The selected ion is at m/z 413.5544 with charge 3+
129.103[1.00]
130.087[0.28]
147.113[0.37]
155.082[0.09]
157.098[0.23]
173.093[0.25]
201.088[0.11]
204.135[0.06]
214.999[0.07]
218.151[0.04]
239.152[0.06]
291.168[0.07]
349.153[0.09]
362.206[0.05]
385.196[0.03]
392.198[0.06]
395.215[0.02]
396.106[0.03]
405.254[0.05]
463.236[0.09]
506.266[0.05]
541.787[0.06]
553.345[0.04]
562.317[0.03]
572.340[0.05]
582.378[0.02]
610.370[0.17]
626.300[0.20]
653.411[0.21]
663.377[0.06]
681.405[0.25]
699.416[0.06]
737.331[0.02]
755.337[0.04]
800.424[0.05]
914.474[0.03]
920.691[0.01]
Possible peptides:
1. GVAPNHTSLASGK (99%)
Elemental formula: C52H87N17O18; Intensity explained: 59%; From protein: 40S ribosomal protein S19 (PF3D7_0422400, Q8IFP2); Location: 109-121; Observed mass: 1237.641 Da; Residues the ladder does not order: G1-V2, S8-L9
Explained peaks: 129.103 [a2], 130.087 [y1-NH3], 147.113 [y1], 157.098 [b2], 173.093 [y4-NH3(2+)], 204.135 [y2], 291.168 [y3], 362.206 [y4], 506.266 [y10(2+)], 541.787 [y11(2+)], 562.317 [y6], 663.377 [y7], 800.424 [y8], 914.474 [y9]

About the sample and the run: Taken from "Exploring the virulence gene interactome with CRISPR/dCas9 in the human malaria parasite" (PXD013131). Organism of origin: Plasmodium falciparum 3D7. Enzyme: trypsin. The instrument in this experiment was Q Exactive HF-X; ions were fragmented by HCD.